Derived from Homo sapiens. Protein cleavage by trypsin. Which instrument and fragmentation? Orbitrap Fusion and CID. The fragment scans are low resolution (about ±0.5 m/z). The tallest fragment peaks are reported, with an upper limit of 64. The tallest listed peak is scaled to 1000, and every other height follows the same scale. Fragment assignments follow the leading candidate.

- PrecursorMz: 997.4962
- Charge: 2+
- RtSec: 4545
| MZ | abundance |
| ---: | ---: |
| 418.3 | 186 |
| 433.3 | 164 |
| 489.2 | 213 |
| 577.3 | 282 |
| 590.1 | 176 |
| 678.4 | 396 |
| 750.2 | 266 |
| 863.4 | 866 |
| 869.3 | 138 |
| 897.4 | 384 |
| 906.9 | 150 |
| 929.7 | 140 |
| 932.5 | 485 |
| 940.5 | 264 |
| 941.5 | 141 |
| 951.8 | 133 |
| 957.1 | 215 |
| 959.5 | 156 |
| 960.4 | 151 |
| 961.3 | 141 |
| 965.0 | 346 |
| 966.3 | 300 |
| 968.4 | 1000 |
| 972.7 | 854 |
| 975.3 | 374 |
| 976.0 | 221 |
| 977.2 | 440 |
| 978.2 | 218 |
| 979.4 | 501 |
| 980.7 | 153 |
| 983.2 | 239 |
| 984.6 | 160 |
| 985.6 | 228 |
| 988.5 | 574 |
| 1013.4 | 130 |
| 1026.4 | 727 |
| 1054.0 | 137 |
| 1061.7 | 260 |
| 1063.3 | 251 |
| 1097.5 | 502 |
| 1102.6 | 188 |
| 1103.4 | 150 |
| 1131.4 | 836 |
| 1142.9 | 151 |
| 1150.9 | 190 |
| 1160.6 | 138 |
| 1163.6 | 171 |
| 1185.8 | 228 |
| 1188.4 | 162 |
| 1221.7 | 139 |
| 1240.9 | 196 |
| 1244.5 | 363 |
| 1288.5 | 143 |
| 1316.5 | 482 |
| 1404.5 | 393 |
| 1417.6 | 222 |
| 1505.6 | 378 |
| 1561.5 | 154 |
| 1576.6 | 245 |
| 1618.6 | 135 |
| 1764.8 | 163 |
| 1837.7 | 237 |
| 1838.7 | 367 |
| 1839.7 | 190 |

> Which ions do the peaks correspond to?
418.3 (b2); 433.3 (y2); 489.2 (b3); 577.3 (y4); 590.1 (b4); 678.4 (y5); 750.2 (b5); 863.4 (y7); 869.3 (a6); 897.4 (b6); 968.4 (b7); 988.5 (precursor-H2O^2); 1026.4 (y8); 1097.5 (y9); 1131.4 (b8); 1188.4 (b9); 1244.5 (y10); 1288.5 (a10); 1316.5 (b10); 1404.5 (y11); 1417.6 (b11); 1505.6 (y12); 1561.5 (b13); 1576.6 (y13); 1618.6 (b14)

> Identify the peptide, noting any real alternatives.
[TMT6plex]-GMATC[Carbamidomethyl]FAYGQTGSGK[TMT6plex]
Match confidence: 99%

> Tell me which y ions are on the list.
y2, y4, y5, y7, y8, y9, y10, y11, y12 and y13.

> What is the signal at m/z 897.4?
The ion b6 accounts for m/z 897.4: the first 6 residues (GMATCF), charge 1+.